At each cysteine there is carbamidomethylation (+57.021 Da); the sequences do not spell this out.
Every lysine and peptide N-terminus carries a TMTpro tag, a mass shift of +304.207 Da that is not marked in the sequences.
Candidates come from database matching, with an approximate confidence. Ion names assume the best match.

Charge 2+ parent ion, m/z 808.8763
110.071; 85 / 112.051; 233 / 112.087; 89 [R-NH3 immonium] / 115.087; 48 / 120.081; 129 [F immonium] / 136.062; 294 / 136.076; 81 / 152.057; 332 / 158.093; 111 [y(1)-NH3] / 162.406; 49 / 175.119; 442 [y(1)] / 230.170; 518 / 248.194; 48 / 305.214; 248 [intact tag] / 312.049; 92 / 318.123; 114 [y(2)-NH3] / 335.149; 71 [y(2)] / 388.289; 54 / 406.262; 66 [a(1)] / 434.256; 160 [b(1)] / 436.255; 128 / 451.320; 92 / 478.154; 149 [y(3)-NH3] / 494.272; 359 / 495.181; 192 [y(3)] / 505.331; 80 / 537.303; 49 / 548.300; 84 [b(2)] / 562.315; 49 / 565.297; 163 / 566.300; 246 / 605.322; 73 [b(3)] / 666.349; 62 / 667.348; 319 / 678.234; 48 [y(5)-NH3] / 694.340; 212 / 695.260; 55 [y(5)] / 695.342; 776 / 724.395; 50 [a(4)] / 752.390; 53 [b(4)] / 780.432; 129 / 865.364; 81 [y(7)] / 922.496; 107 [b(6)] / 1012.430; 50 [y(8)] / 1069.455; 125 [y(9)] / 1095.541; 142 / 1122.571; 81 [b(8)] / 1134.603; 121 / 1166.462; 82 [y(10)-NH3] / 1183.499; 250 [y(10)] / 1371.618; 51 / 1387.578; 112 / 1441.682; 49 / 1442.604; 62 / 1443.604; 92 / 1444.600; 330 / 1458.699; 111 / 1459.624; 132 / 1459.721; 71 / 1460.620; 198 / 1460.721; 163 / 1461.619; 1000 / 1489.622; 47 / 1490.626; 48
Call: ENGFGLAECCR
Reliability: high
Alternatives: none found
Modified residues: only the fixed ones
Calculated mass: 1615.7408 Da
Error: -1.7 ppm
Bonds covered: 8 of 10
Source protein: E3 ubiquitin-protein ligase HUWE1 (HUWE1, Q7Z6Z7)
Protein's organism: Homo sapiens
Stretches of unproven order: G5-L6, A7-E8

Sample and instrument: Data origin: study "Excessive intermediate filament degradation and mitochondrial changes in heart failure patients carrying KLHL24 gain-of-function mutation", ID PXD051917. organism=Homo sapiens. Protease for the digest: trypsin. The mass spectrometer used was Orbitrap Exploris 480, with HCD as the fragmentation method.